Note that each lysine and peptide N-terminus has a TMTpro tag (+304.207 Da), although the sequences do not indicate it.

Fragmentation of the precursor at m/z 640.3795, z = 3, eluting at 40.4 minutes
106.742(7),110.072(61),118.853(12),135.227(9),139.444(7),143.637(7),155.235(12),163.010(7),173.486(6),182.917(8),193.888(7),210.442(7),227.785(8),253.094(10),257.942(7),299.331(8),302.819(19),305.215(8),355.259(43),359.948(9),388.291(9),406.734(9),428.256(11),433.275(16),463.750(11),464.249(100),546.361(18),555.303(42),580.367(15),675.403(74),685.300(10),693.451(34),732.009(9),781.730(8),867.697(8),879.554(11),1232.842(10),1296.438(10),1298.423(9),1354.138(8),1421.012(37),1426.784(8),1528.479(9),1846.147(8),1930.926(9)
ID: QLEHDISVIEK [confident]
Error: +7.6 ppm
Bond coverage: 8 of 10
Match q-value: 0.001
Order taken from the database: S7-V8, E10-K11
Explained peaks: b5 2+ at 464.249; b3 at 675.403; immonium H at 110.072; b7-H2O 2+ at 555.303; y3 at 693.451; b2 at 546.361; b1 at 433.275; y2 at 580.367; y5 at 879.554; int(HD) at 253.094; b4 2+ at 406.734; tag ion at 305.215

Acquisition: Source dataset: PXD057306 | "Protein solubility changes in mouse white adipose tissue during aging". The sample was taken from Mus musculus. The study examines how protein solubility (the insoluble proteome) changes in mouse white adipose tissue with aging. Soluble and insoluble tissue fractions were labeled with 18-plex TMT, pooled into one mix, and analyzed as a series of basic pH reverse phase fractions. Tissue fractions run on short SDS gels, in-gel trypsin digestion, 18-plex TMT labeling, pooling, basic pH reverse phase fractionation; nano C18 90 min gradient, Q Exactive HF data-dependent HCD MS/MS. Sample details: run type: fraction series; material: white adipose tissue; fraction: basic pH reverse phase fraction 26. The protease here was trypsin. Fragmentation by HCD; spectra measured on Q Exactive HF.